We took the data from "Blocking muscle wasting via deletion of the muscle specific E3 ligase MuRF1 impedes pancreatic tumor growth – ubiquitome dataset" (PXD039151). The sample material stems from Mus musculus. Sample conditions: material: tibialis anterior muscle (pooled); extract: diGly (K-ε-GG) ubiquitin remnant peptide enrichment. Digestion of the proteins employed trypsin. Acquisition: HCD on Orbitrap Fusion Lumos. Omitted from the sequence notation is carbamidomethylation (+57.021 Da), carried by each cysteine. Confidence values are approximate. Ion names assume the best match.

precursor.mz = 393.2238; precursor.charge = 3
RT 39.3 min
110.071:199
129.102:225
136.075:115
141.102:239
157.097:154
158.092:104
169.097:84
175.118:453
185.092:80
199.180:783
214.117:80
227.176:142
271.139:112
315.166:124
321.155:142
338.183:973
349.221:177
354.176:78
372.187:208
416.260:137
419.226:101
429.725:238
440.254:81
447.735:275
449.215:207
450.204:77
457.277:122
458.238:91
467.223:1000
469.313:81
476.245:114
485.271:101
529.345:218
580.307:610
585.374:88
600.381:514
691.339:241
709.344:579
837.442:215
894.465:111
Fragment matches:
* 136.075 = immonium Y
* 158.092 = y1-NH3
* 175.118 = y1
* 199.180 = a2
* 227.176 = b2
* 321.155 = y2-NH3
* 338.183 = y2
* 354.176 = int(K(+114.04)E-H2O)
* 372.187 = int(K(+114.04)E)
* 449.215 = y3-H2O
* 450.204 = y3-NH3
* 467.223 = y3
* 469.313 = b3
* 476.245 = y6^2
* 485.271 = int(IK(+114.04)E)
* 580.307 = y4
* 691.339 = y5-H2O
* 709.344 = y5
Rank 1: LIK(+114.04)EIEYR - 99%
Formula: C53H88N14O16
Calculated monoisotopic mass: 1176.6503 Da
Error: -0.6 ppm
Matched intensity: 62%
Bond coverage: 6 of 7
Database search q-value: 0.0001
Source protein: Titin (Ttn, A2ASS6)
Location: 1256-1263
Organism: Mus musculus